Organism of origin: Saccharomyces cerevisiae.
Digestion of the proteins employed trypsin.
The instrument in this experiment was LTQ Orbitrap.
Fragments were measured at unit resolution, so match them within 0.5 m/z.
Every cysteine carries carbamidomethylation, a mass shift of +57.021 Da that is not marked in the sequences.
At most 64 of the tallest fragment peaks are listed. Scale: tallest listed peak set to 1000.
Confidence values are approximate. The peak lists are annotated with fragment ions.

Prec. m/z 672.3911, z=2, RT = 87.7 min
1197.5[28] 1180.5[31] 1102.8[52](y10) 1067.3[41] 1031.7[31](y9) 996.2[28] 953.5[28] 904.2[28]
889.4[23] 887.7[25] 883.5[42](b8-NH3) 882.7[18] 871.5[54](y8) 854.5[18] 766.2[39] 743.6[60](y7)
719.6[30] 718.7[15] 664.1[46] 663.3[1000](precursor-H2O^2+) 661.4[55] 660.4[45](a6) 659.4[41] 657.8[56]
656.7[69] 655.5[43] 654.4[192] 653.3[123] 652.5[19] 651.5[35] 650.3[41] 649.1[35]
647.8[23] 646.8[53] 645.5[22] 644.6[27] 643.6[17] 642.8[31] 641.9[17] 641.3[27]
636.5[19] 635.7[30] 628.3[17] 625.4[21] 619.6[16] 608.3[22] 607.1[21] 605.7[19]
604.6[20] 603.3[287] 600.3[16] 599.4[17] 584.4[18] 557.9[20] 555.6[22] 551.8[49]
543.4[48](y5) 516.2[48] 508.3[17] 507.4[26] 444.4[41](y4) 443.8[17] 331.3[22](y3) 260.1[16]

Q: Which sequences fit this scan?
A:
1. QLACQSIVLALK (almost certain)